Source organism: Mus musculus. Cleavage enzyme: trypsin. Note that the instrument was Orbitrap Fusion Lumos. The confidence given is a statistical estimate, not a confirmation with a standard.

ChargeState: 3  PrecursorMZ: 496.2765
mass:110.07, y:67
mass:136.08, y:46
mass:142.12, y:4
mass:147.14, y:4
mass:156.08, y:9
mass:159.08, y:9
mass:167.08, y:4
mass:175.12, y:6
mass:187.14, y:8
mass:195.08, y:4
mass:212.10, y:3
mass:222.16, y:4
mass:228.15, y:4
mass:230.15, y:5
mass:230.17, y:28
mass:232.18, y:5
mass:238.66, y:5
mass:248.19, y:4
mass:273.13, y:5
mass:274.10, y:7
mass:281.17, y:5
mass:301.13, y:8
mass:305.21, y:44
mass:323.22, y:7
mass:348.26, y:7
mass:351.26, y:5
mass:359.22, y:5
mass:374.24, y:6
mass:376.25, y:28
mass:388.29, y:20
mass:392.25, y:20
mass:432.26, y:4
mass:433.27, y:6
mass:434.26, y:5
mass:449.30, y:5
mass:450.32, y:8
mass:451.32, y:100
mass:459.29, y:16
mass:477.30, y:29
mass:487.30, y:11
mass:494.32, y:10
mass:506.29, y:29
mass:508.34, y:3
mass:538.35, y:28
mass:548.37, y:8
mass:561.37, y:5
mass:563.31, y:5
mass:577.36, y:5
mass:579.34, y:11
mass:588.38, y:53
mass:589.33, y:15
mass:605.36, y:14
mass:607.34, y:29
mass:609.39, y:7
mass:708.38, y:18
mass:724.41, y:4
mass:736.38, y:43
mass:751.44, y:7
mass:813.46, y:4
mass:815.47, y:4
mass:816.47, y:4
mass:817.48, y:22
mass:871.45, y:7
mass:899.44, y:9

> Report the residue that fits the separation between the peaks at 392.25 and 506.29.
A gap of 114.04 fits asparagine (N), residue mass 114.04.

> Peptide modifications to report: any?
Yes; a TMTpro tag on the N-terminus and a TMTpro tag on K7.

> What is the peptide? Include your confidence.
(+304.21)-SNTEYHK(+304.21) 0.99

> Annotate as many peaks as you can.
imm H 110.07 | imm Y 136.08 | internal YH-CO 273.13 | internal YH 301.13 | whole tag 305.21 | b1 392.25 | y1 451.32 | b2 506.29 | a3 579.34 | y2 588.38 | b3-H2O 589.33 | b3 607.34 | a4 708.38 | b4 736.38 | y3 751.44 | a5 871.45 | b5 899.44

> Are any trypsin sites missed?
Count: 0.

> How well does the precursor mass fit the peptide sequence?
The mass error is +0.3 ppm, as the calculated m/z is 496.2764.

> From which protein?
E3 ubiquitin-protein ligase HUWE1 (Huwe1, Q7TMY8), residues 4267 to 4273.